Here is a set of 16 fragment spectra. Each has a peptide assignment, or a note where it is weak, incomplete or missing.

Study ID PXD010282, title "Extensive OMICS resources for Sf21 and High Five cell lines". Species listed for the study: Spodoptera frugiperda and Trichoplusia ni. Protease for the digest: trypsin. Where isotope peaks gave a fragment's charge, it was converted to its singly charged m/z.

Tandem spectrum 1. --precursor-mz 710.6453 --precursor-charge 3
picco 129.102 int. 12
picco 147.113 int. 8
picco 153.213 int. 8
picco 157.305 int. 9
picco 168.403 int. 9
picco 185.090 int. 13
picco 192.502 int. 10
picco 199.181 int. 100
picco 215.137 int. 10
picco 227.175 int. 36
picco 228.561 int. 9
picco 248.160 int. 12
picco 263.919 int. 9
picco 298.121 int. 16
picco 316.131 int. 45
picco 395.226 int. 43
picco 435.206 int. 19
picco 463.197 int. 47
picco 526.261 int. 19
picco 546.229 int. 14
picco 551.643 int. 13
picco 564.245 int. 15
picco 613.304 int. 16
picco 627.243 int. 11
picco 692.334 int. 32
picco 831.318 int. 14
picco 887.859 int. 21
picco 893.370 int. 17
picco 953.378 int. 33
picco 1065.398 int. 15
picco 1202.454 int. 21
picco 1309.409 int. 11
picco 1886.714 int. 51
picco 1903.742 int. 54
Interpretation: IIEIDDQTHGDSNNNDSN[Deamidated]K
Estimated confidence: 25%
Alternatives: IIEIDDQTHGDSNN[Deamidated]NDSNK [20%]; IIEIDDQTHGDSNNN[Deamidated]DSNK [20%]; IIEIDDQTHGDSN[Deamidated]NNDSNK [20%]
Peak identities for the first candidate:
* 147.11 = y1
* 893.37 = y8
* 1065.40 = y10
* 1202.45 = y11
* 831.32 = y15++
* 887.86 = y16++
* 1903.74 = y17
* 227.18 = b2
* 129.10 = y1-H2O
* 1886.71 = y17-NH3
* 199.18 = a2

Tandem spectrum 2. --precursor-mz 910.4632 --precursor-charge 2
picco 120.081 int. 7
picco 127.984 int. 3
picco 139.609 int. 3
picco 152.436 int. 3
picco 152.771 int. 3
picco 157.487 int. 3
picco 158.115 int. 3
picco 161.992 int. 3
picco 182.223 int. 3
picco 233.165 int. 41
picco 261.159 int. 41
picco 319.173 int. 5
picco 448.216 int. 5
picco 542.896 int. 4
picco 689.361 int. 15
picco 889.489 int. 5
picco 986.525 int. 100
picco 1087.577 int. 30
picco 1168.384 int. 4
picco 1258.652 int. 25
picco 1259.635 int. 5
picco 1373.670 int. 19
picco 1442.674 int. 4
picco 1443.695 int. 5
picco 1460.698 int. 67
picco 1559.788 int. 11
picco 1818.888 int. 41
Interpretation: FLVSN[Deamidated]GNTPSILQEGSR
Estimated confidence: 90%
Alternatives: FLVSNGN[Deamidated]TPSILQEGSR [10%]
Mods: deamidation on N5 | Calculated monoisotopic mass: 1818.9112 Da
Peak identities for the first candidate:
* 319.17 = y3
* 448.22 = y4
* 689.36 = y6
* 889.49 = y8
* 986.53 = y9
* 1087.58 = y10
* 1258.65 = y12
* 1373.67 = y13
* 1460.70 = y14
* 1559.79 = y15
* 261.16 = b2
* 1442.67 = y14-H2O
* 1443.70 = y14-NH3
* 233.17 = a2
* 120.08 = immonium F

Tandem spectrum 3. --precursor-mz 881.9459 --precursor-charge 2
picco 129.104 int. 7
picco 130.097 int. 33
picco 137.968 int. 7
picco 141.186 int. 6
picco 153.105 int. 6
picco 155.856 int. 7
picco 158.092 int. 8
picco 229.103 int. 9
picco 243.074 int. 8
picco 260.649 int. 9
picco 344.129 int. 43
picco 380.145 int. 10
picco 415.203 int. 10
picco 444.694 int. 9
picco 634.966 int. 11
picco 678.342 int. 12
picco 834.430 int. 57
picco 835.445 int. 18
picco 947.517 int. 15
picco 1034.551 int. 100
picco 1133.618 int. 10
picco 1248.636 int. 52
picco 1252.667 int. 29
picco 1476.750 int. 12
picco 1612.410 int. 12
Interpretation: ADVPMDVSIGVSESSLR with an M+1 precursor
Estimated confidence: 90%
Mods: none | Calculated monoisotopic mass: 1760.8615 Da
Peak identities:
* 678.34 = y6
* 834.43 = y8
* 947.52 = y9
* 1034.55 = y10
* 1133.62 = y11
* 1248.64 = y12
* 1476.75 = y14
* 158.09 = y1-NH3
* 229.10 = int PM
* 344.13 = int PMD

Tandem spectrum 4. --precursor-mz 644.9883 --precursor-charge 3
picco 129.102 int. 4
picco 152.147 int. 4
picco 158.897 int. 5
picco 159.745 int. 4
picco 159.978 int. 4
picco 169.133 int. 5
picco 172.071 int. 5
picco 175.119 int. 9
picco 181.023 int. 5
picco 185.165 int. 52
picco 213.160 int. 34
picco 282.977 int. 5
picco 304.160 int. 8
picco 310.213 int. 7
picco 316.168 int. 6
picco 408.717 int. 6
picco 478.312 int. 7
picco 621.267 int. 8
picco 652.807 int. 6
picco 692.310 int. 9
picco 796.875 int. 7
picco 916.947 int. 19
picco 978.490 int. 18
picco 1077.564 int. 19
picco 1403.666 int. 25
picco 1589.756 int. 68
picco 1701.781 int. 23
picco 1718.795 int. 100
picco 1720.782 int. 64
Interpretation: VLEWVERNGGVAGMEER with an M+2 precursor
Estimated confidence: 99%
Mods: none | Calculated monoisotopic mass: 1929.9367 Da
Peak identities:
* 175.12 = y1
* 304.16 = y2
* 621.27 = y5
* 692.31 = y6
* 652.81 = y12++
* 1403.67 = y13
* 1589.76 = y14
* 1718.80 = y15
* 213.16 = b2
* 1701.78 = y15-NH3
* 185.17 = a2
* 172.07 = int NG

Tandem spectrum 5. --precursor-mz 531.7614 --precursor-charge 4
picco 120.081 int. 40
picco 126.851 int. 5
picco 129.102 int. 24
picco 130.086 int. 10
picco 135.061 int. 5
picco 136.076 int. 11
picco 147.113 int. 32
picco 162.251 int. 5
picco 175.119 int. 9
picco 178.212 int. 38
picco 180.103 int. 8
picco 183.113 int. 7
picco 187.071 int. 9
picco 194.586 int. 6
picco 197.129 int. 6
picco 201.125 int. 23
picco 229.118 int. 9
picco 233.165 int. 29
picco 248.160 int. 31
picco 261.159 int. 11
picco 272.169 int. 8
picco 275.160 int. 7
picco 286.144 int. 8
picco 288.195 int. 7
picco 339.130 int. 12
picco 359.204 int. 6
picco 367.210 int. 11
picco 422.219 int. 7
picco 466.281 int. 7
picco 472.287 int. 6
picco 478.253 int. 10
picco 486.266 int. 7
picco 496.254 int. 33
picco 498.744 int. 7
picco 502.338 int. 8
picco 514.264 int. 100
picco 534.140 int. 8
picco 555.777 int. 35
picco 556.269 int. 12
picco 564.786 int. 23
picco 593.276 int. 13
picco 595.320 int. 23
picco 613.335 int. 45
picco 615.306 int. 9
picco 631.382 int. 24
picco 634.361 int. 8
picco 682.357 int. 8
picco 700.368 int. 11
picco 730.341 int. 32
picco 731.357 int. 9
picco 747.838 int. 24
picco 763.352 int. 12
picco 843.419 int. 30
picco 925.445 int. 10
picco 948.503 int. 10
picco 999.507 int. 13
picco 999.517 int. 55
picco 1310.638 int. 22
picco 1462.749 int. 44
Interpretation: ERVEVSN[Ammonia-loss]QAEGVLHDTETK
Estimated confidence: 65%
Alternatives: ERVEVSNQ[Ammonia-loss]AEGVLHDTETK [10%]
Peak identities for the first candidate:
* 147.11 = y1
* 248.16 = y2
* 478.25 = y4
* 593.28 = y5
* 730.34 = y6
* 843.42 = y7
* 422.22 = y7++
* 999.51 = y9
* 564.79 = y10++
* 514.26 = b4
* 613.34 = b5
* 700.37 = b6
* 925.45 = b8
* 498.74 = b9++
* 129.10 = y1-H2O
* 130.09 = y1-NH3
* 180.10 = y3-H2O++
* 555.78 = y10-H2O++
* 556.27 = y10-NH3++
* 1310.64 = y12-NH3
* 747.84 = y14-NH3++
* 367.21 = b3-H2O
* 496.25 = b4-H2O
* 595.32 = b5-H2O
* 682.36 = b6-H2O
* 486.27 = a4
* 187.07 = int EG
* 201.13 = int VE-CO
* 229.12 = int VE
* 286.14 = int EGV

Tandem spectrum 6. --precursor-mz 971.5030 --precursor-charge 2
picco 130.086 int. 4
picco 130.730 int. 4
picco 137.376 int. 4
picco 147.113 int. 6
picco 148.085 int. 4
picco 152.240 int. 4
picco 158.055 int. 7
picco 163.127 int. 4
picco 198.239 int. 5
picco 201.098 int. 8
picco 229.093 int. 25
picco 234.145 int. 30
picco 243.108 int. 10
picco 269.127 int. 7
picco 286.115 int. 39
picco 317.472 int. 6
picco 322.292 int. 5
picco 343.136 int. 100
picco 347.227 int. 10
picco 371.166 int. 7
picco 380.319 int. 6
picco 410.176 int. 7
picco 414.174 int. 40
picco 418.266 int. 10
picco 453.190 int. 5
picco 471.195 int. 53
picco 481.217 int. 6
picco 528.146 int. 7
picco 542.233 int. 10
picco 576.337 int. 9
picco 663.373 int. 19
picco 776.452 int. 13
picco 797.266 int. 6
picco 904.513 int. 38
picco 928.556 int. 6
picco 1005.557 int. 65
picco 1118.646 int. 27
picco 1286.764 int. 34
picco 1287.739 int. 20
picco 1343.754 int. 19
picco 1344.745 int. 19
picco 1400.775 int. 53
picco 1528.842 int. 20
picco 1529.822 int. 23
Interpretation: [Carbamyl]-GGAGGAGAGGPALTGALSSAALSK
Estimated confidence: 90%
Mods: carbamylation on the N-terminus | Calculated monoisotopic mass: 1940.9916 Da
Peak identities:
* 147.11 = y1
* 234.15 = y2
* 347.23 = y3
* 418.27 = y4
* 576.34 = y6
* 663.37 = y7
* 776.45 = y8
* 904.51 = y10
* 1005.56 = y11
* 1118.65 = y12
* 1343.75 = y15
* 1400.78 = y16
* 1528.84 = y18
* 158.06 = b2
* 229.09 = b3
* 286.12 = b4
* 343.14 = b5
* 414.17 = b6
* 471.20 = b7
* 542.23 = b8
* 130.09 = y1-NH3
* 453.19 = b7-H2O
* 201.10 = a3
* 243.11 = int GAGG
* 1344.75 = y15 isotope

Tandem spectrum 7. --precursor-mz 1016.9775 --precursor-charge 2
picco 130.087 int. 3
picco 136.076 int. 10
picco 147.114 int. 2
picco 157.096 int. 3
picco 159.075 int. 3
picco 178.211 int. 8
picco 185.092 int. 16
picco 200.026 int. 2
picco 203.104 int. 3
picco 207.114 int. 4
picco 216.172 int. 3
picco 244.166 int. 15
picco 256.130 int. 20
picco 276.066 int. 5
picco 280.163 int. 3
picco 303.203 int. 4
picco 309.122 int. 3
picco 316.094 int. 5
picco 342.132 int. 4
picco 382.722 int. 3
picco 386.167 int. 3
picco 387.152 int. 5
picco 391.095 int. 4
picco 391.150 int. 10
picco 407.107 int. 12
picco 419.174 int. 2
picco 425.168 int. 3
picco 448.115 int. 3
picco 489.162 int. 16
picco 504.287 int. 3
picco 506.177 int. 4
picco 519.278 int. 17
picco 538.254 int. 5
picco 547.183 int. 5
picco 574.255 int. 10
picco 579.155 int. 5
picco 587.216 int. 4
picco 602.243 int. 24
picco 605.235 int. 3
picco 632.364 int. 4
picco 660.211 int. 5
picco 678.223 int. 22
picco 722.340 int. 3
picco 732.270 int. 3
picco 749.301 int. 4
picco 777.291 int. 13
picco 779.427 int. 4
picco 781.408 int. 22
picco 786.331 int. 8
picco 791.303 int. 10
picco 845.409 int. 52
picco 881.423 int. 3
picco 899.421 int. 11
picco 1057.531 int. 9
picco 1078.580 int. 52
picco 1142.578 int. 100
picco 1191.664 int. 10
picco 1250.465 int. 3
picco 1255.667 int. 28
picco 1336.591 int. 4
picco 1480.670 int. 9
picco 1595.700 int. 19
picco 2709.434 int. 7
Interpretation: VGDDC[Carbamidomethyl]MVLPTVPEDM[Oxidation]IPK with an M+1 precursor
Estimated confidence: 99%
Mods: carbamidomethylation on C5 and oxidation on M15 | Calculated monoisotopic mass: 2030.9363 Da
Peak identities:
* 147.11 = y1
* 244.17 = y2
* 504.29 = y4
* 845.41 = y7
* 1142.58 = y10
* 1255.67 = y11
* 157.10 = b2
* 387.15 = b4
* 547.18 = b5
* 678.22 = b6
* 777.29 = b7
* 130.09 = y1-NH3
* 781.41 = y7-CH4SO
* 1078.58 = y10-CH4SO
* 1191.66 = y11-CH4SO
* 660.21 = b6-H2O
* 749.30 = a7
* 342.13 = int PED
* 391.10 = int DDC[Carbamidomethyl]
* 391.15 = int C[Carbamidomethyl]MV
* 407.11 = int DC[Carbamidomethyl]M
* 448.12 = int GDDC[Carbamidomethyl]
* 489.16 = int PEDM[Oxidation]
* 506.18 = int DC[Carbamidomethyl]MV

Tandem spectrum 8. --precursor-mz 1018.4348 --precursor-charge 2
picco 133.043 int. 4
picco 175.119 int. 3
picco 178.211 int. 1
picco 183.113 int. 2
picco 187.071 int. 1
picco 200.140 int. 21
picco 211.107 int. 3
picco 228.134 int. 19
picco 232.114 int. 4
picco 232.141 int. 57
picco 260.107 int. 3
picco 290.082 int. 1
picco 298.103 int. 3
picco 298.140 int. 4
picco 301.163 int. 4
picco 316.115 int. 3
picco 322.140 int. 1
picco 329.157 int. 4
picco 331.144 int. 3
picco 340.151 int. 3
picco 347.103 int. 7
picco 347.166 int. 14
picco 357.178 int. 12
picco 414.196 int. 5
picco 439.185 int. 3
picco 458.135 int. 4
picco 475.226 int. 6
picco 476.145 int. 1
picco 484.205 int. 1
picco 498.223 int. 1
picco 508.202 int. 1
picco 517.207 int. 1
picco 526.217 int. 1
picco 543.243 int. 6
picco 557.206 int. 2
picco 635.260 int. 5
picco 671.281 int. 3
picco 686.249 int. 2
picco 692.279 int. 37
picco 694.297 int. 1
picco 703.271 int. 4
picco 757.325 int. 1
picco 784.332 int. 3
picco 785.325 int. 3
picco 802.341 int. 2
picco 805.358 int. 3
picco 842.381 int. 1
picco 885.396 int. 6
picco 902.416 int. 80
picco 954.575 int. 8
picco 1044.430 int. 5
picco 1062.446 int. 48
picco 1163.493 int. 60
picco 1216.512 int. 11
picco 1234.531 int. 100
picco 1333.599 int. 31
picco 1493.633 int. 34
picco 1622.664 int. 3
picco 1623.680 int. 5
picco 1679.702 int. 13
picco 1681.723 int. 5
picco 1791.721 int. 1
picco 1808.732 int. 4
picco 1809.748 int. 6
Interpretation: NLEGEC[Carbamidomethyl]VATC[Carbamidomethyl]PIGC[Carbamidomethyl]QN[Deamidated]GR
Estimated confidence: 99%
Mods: carbamidomethylation on C6, carbamidomethylation on C10, carbamidomethylation on C14 and deamidation on N16 | Calculated monoisotopic mass: 2034.8557 Da
Peak identities:
* 175.12 = y1
* 232.14 = y2
* 347.17 = y3
* 475.23 = y4
* 635.26 = y5
* 692.28 = y6
* 805.36 = y7
* 902.42 = y8
* 1062.45 = y9
* 1163.49 = y10
* 1234.53 = y11
* 1333.60 = y12
* 1493.63 = y13
* 1622.66 = y14
* 1679.70 = y15
* 1808.73 = y16
* 228.13 = b2
* 357.18 = b3
* 414.20 = b4
* 543.24 = b5
* 703.27 = b6
* 802.34 = b7
* 329.16 = y3-H2O
* 885.40 = y8-NH3
* 1216.51 = y11-H2O
* 1791.72 = y16-NH3
* 211.11 = b2-NH3
* 340.15 = b3-NH3
* 526.22 = b5-NH3
* 686.25 = b6-NH3
* 784.33 = b7-H2O
* 200.14 = a2
* 187.07 = int EG
* 232.11 = int C[Carbamidomethyl]V-CO
* 260.11 = int C[Carbamidomethyl]V
* 290.08 = int EC[Carbamidomethyl]
* 298.10 = int EGE-H2O
* 316.12 = int EGE
* 331.14 = int C[Carbamidomethyl]VA
* 347.10 = int GEC[Carbamidomethyl]
* 476.15 = int EGEC[Carbamidomethyl]
* 671.28 = int PIGC[Carbamidomethyl]QN[Deamidated]
* 133.04 = immonium C(cam)
* 1623.68 = y14 isotope
* 1809.75 = y16 isotope

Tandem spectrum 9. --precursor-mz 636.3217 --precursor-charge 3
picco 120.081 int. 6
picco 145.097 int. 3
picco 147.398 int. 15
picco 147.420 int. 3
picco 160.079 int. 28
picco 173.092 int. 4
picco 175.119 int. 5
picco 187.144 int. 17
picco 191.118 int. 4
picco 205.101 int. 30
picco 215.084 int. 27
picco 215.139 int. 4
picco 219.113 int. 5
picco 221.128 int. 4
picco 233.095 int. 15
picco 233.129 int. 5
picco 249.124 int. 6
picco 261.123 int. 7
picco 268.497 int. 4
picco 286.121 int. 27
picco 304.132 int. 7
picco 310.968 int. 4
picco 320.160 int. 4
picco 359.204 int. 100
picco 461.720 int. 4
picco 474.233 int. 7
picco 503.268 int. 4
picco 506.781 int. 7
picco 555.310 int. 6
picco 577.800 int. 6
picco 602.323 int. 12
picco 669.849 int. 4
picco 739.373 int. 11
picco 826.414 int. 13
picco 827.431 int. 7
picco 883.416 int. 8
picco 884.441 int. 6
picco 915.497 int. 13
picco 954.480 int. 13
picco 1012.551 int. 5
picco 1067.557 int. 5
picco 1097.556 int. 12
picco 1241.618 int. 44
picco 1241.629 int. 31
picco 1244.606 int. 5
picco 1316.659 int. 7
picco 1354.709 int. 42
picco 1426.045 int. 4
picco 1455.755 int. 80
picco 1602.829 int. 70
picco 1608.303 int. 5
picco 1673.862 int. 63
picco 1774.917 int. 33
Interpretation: MTAFTLSSLQSHKDPSR with an M+1 precursor
Estimated confidence: 99%
Mods: none | Calculated monoisotopic mass: 1904.9414 Da
Peak identities:
* 175.12 = y1
* 359.20 = y3
* 474.23 = y4
* 602.32 = y5
* 739.37 = y6
* 826.41 = y7
* 954.48 = y8
* 1067.56 = y9
* 577.80 = y10++
* 1241.63 = y11
* 1354.71 = y12
* 1455.76 = y13
* 1602.83 = y14
* 1673.86 = y15
* 1774.92 = y16
* 233.10 = b2
* 304.13 = b3
* 215.08 = b2-H2O
* 286.12 = b3-H2O
* 205.10 = a2
* 145.10 = int TA-CO
* 173.09 = int TA
* 187.14 = int TL-CO
* 191.12 = int AF-CO
* 215.14 = int TL
* 219.11 = int AF
* 221.13 = int FT-CO
* 249.12 = int FT
* 320.16 = int TAF
* 120.08 = immonium F

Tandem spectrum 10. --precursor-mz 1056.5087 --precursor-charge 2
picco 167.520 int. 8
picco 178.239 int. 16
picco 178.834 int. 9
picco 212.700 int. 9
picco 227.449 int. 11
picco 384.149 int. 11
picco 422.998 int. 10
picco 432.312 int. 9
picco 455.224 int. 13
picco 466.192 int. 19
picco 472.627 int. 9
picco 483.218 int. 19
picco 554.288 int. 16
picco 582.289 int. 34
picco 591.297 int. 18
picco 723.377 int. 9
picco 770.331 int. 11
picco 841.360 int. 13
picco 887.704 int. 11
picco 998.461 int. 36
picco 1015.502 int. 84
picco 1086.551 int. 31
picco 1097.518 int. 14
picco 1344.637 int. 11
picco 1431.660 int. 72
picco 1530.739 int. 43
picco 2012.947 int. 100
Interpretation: VPN[Deamidated]GNVVSEEAPNNVSEEVK
Estimated confidence: 85%
Mods: deamidation on N3 | Calculated monoisotopic mass: 2111.0019 Da
Peak identities:
* 591.30 = y5
* 1015.50 = y9
* 1086.55 = y10
* 1344.64 = y12
* 1431.66 = y13
* 1530.74 = y14
* 2012.95 = y19
* 483.22 = b5
* 582.29 = b6
* 1097.52 = b11
* 998.46 = y9-NH3
* 466.19 = b5-NH3
* 455.22 = a5
* 384.15 = int PN[Deamidated]GN

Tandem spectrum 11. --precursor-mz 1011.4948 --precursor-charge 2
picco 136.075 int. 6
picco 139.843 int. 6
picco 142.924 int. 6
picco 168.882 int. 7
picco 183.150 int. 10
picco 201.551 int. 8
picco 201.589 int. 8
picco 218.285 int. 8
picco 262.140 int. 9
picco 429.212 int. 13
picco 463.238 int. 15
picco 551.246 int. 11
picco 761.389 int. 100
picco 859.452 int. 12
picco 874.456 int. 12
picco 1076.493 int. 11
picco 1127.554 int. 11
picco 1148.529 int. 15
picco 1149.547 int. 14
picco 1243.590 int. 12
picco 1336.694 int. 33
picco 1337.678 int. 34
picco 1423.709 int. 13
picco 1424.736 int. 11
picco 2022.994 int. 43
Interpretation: DESGPISPLHDIPLW[Dioxidation]ADK
Estimated confidence: 40%
Peak identities:
* 262.14 = y2
* 551.25 = y4
* 761.39 = y6
* 874.46 = y7
* 1336.69 = y11
* 1423.71 = y12
* 1148.53 = b11
* 1243.59 = b12-H2O
* 429.21 = int PLW[Dioxidation]

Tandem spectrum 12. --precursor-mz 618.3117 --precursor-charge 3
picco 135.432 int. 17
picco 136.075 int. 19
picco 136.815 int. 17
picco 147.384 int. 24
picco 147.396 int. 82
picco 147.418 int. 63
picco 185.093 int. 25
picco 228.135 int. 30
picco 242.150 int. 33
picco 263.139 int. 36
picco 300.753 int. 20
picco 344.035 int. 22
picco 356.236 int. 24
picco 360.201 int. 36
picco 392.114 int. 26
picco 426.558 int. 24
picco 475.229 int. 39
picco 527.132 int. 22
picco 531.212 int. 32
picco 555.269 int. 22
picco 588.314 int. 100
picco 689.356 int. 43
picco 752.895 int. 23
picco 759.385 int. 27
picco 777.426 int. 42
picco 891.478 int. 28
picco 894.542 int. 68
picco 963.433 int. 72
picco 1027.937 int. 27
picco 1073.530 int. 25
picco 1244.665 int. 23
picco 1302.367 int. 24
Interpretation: DPPPALSVINC[Carbamidomethyl]TIN[Deamidated]GQR
Estimated confidence: 90%
Mods: carbamidomethylation on C11 and deamidation on N14 | Calculated monoisotopic mass: 1851.9149 Da
Peak identities:
* 360.20 = y3
* 475.23 = y4
* 588.31 = y5
* 689.36 = y6
* 963.43 = y8
* 777.43 = b8
* 185.09 = a2

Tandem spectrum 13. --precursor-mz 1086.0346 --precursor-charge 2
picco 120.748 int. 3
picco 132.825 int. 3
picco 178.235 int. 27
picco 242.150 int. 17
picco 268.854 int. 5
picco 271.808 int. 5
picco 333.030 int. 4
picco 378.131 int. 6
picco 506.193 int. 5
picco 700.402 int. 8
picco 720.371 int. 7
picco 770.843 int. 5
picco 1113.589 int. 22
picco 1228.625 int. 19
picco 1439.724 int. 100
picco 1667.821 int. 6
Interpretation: LQFDDLPNN[Deamidated]GQDISVELPR
Estimated confidence: 90%
Mods: deamidation on N9 | Calculated monoisotopic mass: 2170.0542 Da
Peak identities:
* 700.40 = y6
* 1113.59 = y10
* 1228.63 = y11
* 1439.72 = y13
* 720.37 = y13++
* 1667.82 = y15
* 242.15 = b2
* 378.13 = int FDD
* 506.19 = int QFDD

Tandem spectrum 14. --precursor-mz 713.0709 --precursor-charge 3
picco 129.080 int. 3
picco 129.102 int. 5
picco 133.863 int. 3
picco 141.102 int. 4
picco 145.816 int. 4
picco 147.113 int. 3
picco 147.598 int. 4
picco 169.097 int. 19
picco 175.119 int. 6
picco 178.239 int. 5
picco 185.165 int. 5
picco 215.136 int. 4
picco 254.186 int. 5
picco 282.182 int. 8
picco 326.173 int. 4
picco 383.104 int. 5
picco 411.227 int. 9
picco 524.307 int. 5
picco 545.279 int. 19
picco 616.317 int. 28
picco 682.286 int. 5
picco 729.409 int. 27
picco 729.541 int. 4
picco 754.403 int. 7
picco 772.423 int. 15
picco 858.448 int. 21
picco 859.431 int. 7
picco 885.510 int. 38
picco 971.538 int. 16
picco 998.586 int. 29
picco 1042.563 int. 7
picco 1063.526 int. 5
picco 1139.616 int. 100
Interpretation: KISN[Deamidated]VQTIIPALELANQQR
Estimated confidence: 80%
Alternatives: KISNVQ[Deamidated]TIIPALELANQQR [10%]
Peak identities for the first candidate:
* 175.12 = y1
* 545.28 = y4
* 616.32 = y5
* 729.41 = y6
* 858.45 = y7
* 971.54 = y8
* 1042.56 = y9
* 1139.62 = y10
* 772.42 = b7
* 885.51 = b8
* 998.59 = b9
* 754.40 = b7-H2O
* 141.10 = int PA-CO
* 169.10 = int PA
* 282.18 = int IPA
* 411.23 = int PALE
* 524.31 = int PALEL

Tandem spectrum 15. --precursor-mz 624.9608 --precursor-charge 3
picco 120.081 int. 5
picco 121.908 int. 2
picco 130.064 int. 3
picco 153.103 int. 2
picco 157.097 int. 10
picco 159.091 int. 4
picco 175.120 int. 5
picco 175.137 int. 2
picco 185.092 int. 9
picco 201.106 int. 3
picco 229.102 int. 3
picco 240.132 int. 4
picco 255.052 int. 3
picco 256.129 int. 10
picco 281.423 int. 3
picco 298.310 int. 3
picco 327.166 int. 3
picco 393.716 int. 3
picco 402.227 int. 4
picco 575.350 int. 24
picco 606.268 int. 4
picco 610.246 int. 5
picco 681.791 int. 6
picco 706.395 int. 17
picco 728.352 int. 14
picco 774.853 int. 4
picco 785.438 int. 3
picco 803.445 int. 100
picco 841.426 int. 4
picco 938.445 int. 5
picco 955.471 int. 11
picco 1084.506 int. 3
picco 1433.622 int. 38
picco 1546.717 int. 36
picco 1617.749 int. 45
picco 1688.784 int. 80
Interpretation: SPAALAATAFGWTGNMER and a sodium ion in place of a proton (+21.982 Da), position not fixed by the fragments
Estimated confidence: 30%
Peak identities:
* 175.12 = y1
* 1433.62 = y13
* 1546.72 = y14
* 1617.75 = y15
* 1688.78 = y16
* 185.09 = b2
* 256.13 = b3
* 327.17 = b4
* 157.10 = a2
* 120.08 = immonium F
* 159.09 = immonium W

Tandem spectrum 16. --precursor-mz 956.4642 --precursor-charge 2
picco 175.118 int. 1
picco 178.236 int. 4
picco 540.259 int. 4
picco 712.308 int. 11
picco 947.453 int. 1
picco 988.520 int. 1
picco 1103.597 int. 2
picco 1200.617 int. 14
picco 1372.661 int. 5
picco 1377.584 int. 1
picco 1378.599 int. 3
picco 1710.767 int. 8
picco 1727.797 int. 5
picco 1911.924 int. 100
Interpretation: ALPPRPQPMPN[Deamidated]GDMFSR
Estimated confidence: 90%
Mods: deamidation on N11 | Calculated monoisotopic mass: 1910.9131 Da
Peak identities:
* 175.12 = y1
* 540.26 = y4
* 712.31 = y6
* 1377.58 = y12
* 1727.80 = y15
* 1200.62 = b11
* 1372.66 = b13
* 1710.77 = y15-NH3
* 947.45 = p-H2O++
* 1911.92 = p